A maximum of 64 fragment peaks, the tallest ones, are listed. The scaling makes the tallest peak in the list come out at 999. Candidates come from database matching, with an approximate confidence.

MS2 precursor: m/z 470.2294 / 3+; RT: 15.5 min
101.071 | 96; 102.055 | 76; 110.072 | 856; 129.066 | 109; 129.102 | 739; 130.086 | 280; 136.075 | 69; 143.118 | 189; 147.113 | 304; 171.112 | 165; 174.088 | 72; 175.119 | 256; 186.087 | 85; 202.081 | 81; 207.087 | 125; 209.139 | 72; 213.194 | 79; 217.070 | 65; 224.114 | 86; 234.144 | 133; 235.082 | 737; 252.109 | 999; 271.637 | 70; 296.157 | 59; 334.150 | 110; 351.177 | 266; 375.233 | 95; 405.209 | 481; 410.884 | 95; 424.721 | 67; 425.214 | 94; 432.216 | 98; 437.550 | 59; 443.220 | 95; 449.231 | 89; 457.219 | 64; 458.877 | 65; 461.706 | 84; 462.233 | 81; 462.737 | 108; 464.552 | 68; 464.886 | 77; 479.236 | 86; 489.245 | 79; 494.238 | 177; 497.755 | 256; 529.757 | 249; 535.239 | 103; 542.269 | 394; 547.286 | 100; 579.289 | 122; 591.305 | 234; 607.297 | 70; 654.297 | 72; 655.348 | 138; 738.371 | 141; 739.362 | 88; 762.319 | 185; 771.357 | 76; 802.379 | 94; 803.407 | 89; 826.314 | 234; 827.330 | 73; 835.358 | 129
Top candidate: NHVAGQM[Oxidation]LHGGGSK, 99%
PTMs: oxidation on M7
Elemental formula: C57H93N21O19S
Calculated monoisotopic mass: 1407.6677 Da
Backbone bonds with an ion: 11 of 13
Organism: Mus musculus
Measured neutral mass: 1407.666 Da
Identified fragments: 252.109 (b2+), 110.072 (H immonium), 129.102 (y1-H2O+), 235.082 (b2-NH3+), 405.209 (y5+), 542.269 (y6+), 147.113 (y1+), 130.086 (y1-NH3+), 351.177 (b3+), 497.755 (y11-CH4SO++), 529.757 (y11++), 143.118 (int(VA-CO)), 494.238 (y10++), 171.112 (int(VA)), 655.348 (y7+), 234.144 (y2+), 579.289 (y12++), 334.150 (b3-NH3+), 129.066 (int(AG)), 547.286 (y12-CH4SO++), 432.216 (y13+++), 101.071 (Q immonium), 802.379 (y8+), 479.236 (b5+), 224.114 (a2+), 186.087 (int(GQ)), 202.081 (int(GGS)), 464.886 (parent-NH3+++ isotope), 607.297 (b6+), 271.637 (y6++), 464.552 (parent-NH3+++), 457.219 (y9-NH3++)

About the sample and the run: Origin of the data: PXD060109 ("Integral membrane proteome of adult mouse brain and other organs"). The sample is from Mus musculus. Peptides were produced with trypsin as the protease.